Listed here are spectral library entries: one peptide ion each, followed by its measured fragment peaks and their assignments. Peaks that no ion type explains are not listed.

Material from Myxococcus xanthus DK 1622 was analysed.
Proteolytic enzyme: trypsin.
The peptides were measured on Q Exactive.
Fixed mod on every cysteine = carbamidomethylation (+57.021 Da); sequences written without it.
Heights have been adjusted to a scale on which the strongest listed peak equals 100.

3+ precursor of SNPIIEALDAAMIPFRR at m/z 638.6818
```
751.911=100 y13++
183.149=62 int PI-CO
695.369=45 y12++
856.979=43 y15++
481.273=33 y8++
211.144=31 int PI
202.082=28 b2+
630.848=27 y11++
808.453=24 y14++
199.181=16 int II-CO
175.119=12 y1+
300.156=11 int ALD
201.087=11 int EA
227.175=9 int II
575.342=8 y4+
299.135=8 b3+
185.056=8 b2-NH3+
595.329=8 y10++
571.655=8 y15+++
686.363=8 y12-H2O++
558.315=7 y4-NH3+
173.092=6 int EA-CO
538.788=6 y9++
324.228=6 int PII
282.109=6 b3-NH3+
961.541=5 y8+
229.118=5 int LD
243.134=5 int IE
314.171=5 int IEA
412.220=4 b4+
201.123=4 int LD-CO
174.087=4 a2+
395.189=4 b4-NH3+
453.271=4 int PIIE
384.225=4 a4+
1059.540=3 y9-NH3+
```
Confidence in the match: secure, 99%

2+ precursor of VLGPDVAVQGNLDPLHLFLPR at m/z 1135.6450
```
992.604=100 y8+
1519.837=42 y13+
1391.781=41 y12+
272.172=36 y2+
1618.910=29 y14+
1689.954=28 y15+
652.367=19 b7+
482.263=19 b5+
532.323=18 y4+
1107.630=17 y9+
385.256=16 y3+
645.408=16 y5+
1502.811=15 y13-NH3+
782.469=14 y6+
270.108=14 int GPD
383.193=14 int LGPD
1029.563=13 y19++
464.250=12 b5-H2O+
751.436=11 b8+
581.331=10 b6+
312.155=10 int PDV
175.119=9 y1+
1220.708=9 y10+
879.492=8 b9+
454.267=8 a5+
369.177=8 int GPDV
213.087=7 int PD
440.214=7 int NLDP
1001.050=7 y18++
1278.666=6 b13+
185.165=6 a2+
634.355=6 b7-H2O+
270.181=6 b3+
1021.053=6 y19-NH3++
2000.098=6 b19+ M+1
1887.016=6 y17-NH3+
1127.134=6 parent-NH3++
624.370=5 a7+
563.318=5 b6-H2O+
171.113=3 int LG
1999.110=3 b19+
895.013=3 y16++
213.159=3 b2+
1126.619=3 parent-H2O++
```
Confidence in the match: probable, 90%

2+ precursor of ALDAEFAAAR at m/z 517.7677
```
86.097=100 imm. L/I
157.134=62 a2+
850.404=36 y8+
185.129=24 b2+
535.298=22 y5+
175.119=17 y1+
300.155=17 b3+
664.341=16 y6+
735.378=15 y7+
120.081=9 imm. F
388.229=7 y4+
201.124=7 int LD-CO
229.117=6 int LD
102.055=5 imm. E
317.189=5 y3+
159.077=5 int DA-CO
187.071=4 int DA
84.045=4 imm. E-H2O
158.092=4 y1-NH3+
201.086=4 int AE
316.113=3 int DAE
246.155=3 y2+
115.087=2 int AA-CO
143.081=2 int AA
112.087=2 imm. R-NH3
```
Confidence in the match: secure, 99%

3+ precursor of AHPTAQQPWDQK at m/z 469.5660
```
209.103=100 b2+
101.071=94 imm. Q
129.102=91 y1-H2O+
673.331=82 y5+
110.072=77 imm. H
147.113=48 y1+
258.145=44 y2-NH3+
275.171=41 y2+
390.198=38 y3+
130.086=35 y1-NH3+
478.243=34 b5+
606.302=34 b6+
399.165=31 int PWD
398.206=30 int PTAQ
460.230=26 b5-H2O+
576.275=24 y4+
407.202=24 b4+
257.160=21 y2-H2O+
303.653=20 b6++
389.193=18 b4-H2O+
270.145=16 int PTA
337.167=16 y5++
181.109=16 a2+
252.134=14 int PTA-H2O
527.226=13 int QPWD
734.362=12 b7+
```
Confidence in the match: secure, 99%

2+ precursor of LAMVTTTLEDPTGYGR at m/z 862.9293
```
650.325=100 y6+
1310.622=63 y12+
316.169=45 b3+
185.128=35 b2+
1209.573=35 y11+
894.394=32 y8+
1108.525=32 y10+
1007.478=30 y9+
765.352=19 y7+
1409.690=16 y13+
203.121=14 int MV-CO
387.244=11 a4+
201.123=11 int VT
232.140=11 y2+
157.134=8 a2+
231.116=8 int MV
415.240=7 b4+
332.164=6 int MVT
175.120=6 y1+
203.086=5 int AM
215.139=5 int TL
498.278=5 b5-H2O+
173.128=5 int VT-CO
314.152=5 int MVT-H2O
1292.605=5 y12-H2O+
302.152=4 int AMV
452.225=4 y4+
700.372=4 b7-H2O+
403.199=3 int AMVT
876.384=3 y8-H2O+
1540.726=3 y14+
395.205=3 y3+
599.324=3 b6-H2O+
633.301=3 y6-NH3+
136.076=2 imm. Y
632.318=2 y6-H2O+
1191.569=2 y11-H2O+
187.144=2 int TL-CO
```
Confidence in the match: secure, 99%

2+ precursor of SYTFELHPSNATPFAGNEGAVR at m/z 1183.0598
```
1487.722=100 y15+
878.404=24 b7+
1017.511=20 y10+
850.409=14 a7+
1624.782=12 y16+
610.250=10 b5-H2O+
812.893=9 y16++
1174.554=9 parent-NH3++
803.888=9 y16-H2O++
1390.667=8 y14+
235.119=7 int HP
723.336=7 b13++
741.344=7 b6+
175.119=6 y1+
402.247=6 y4+
1189.599=6 y12+
1174.056=6 parent-H2O++
378.165=5 int TFE
352.151=5 b3+
1470.693=5 y15-NH3+
481.210=5 b4-H2O+
702.356=5 y7+
860.387=4 b7-H2O+
334.138=4 b3-H2O+
1348.612=4 b12+
251.149=4 int LH
1118.554=3 y11+
713.349=3 a6+
1469.705=3 y15-H2O+
277.118=3 int FE
1738.854=3 y17+ M+1
744.360=3 y15++
223.155=3 int LH-CO
249.122=3 int TF
1737.859=3 y17+
1058.007=3 y20++
1331.591=2 b12-NH3+
390.201=2 int FEL
773.383=2 y8+
1304.630=2 y13+ M+1
1303.638=2 y13+
1330.597=1 b12-H2O+
869.436=1 y17++
832.390=1 b15++
1176.530=1 b10+
380.193=1 int ELH
221.129=1 int TF-CO
```
Confidence in the match: secure, 99%